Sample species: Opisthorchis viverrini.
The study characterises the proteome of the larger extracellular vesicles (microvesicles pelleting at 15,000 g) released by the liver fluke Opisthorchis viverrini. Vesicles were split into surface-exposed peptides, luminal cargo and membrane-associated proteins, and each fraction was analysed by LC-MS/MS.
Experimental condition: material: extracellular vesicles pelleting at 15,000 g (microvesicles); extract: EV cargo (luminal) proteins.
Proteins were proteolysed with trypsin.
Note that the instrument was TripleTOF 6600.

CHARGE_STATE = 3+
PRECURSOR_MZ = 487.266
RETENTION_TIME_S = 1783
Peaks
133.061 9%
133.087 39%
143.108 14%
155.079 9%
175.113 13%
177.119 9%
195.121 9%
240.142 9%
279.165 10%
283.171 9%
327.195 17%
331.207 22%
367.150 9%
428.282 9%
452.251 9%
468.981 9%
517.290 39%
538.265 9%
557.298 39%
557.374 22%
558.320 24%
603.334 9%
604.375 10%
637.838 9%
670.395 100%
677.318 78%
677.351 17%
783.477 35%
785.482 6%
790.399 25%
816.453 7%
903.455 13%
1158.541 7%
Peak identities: y3 331.21; y4 517.29; y5 677.32; y6 790.40; y7 2+ 452.25; b5 557.30; b6 670.40; b7 783.48; b2-H2O 240.14
Candidate sequences:
1. RTGIEILC(+57.02)WGVR: 90%
Formula: C64H106N20O17S | Theoretical neutral mass: 1458.7766 Da | Backbone bonds with an ion: 5 of 11 | Measured neutral mass: 1458.776 Da | Order not shown by the fragments: R1-E5, G10-R12